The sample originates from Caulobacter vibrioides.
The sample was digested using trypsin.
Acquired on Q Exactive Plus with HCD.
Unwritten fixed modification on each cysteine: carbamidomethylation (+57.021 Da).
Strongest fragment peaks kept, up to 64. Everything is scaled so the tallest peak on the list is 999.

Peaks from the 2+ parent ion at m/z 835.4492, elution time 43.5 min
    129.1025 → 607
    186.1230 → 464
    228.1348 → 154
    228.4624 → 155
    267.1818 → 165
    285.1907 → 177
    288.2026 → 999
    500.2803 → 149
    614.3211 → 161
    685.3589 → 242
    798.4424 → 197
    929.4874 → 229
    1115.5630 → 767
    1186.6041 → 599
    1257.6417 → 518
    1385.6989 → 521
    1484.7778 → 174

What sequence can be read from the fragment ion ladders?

The precursor at m/z 835.4492, charge 2+, has a neutral mass of 1668.884 Da.

From a start of water plus a proton (19.018), the y ions read from the C-terminal end:
y2 288.2026: +269.1848 = a gap consistent with L/I + R
y4 500.2803: +212.0777 = a gap consistent with D + P
y5 614.3211: +114.0408 = N
y6 685.3589: +71.0378 = A
y7 798.4424: +113.0835 = L/I
y8 929.4874: +131.0450 = M
y9 1115.5630: +186.0756 = W
y10 1186.6041: +71.0411 = A
y11 1257.6417: +71.0376 = A
y12 1385.6989: +128.0572 = Q
y13 1484.7778: +99.0789 = V
The whole peptide (MH+) lies 185.11 above the last y ion, matching a gap consistent with G + K

From the N-terminus, the b series, with one proton (1.007) as its origin:
b2 186.1230: +185.1157 = a gap consistent with G + K
b3 285.1907: +99.0677 = V

Sequence with mass gaps: (185.1157 Da)VQAAWMLAN(212.0777 Da)(269.1848 Da). L stands for leucine or isoleucine, which have the same mass.

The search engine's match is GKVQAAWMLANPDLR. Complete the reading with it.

The gap of 185.1157 is GK, calculated 185.116.
The gap of 212.0777 is PD, calculated 212.080.
The gap of 269.1848 is LR, calculated 269.185.
Total: 1668.877 Da calculated, 1668.884 Da from the precursor.

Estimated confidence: 99%
Matched peaks:
- b2, 186.1230
- internal VQ, 228.1348
- b3-H2O, 267.1818
- b3, 285.1907
- y2, 288.2026
- y4, 500.2803
- y5, 614.3211
- y6, 685.3589
- y7, 798.4424
- y8, 929.4874
- y9, 1115.5630
- y10, 1186.6041
- y11, 1257.6417
- y12, 1385.6989
- y13, 1484.7778